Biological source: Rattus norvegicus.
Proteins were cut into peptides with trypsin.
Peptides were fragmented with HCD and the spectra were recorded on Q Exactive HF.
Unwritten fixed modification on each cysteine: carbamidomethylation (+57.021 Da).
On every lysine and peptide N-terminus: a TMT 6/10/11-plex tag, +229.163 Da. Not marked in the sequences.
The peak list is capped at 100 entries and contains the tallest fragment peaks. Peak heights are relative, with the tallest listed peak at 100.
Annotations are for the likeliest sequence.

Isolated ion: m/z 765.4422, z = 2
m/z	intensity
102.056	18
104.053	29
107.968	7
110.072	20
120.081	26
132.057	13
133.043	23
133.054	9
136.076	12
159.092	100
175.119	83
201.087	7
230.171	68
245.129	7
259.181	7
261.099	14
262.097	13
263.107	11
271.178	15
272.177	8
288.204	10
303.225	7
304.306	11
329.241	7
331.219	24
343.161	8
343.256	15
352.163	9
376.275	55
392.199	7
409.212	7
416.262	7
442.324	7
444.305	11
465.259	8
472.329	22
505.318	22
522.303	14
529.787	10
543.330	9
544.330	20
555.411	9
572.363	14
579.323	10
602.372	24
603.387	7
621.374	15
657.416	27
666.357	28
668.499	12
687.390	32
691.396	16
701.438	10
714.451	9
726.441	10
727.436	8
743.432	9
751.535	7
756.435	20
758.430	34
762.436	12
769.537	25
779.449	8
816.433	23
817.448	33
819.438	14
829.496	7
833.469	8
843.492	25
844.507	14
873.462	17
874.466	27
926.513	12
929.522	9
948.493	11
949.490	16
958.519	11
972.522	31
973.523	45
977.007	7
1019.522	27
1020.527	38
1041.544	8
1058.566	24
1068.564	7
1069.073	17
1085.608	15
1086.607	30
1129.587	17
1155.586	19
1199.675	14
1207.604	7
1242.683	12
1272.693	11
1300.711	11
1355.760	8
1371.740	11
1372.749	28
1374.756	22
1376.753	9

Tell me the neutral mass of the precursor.
In daltons, 1528.870, from (m/z − 1.00728) × 2.

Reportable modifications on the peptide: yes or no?
No reportable modification.

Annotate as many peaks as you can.
175.12: y1
288.20: y2
472.33: y4
714.45: y6
843.49: y7
958.52: y8
1199.68: y10
331.22: b1
444.31: b2
572.36: b3
687.39: b4
816.43: b5
929.52: b6
1058.57: b7
1129.59: b8
1242.68: b9
1355.76: b10
271.18: y2-NH3
1068.56: y9-H2O
1041.54: b7-NH3
303.23: a1
756.44: p-H2O²⁺
102.06: imm E
230.17: tag ion

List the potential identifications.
{"TLQDEIEAILR": "firm"}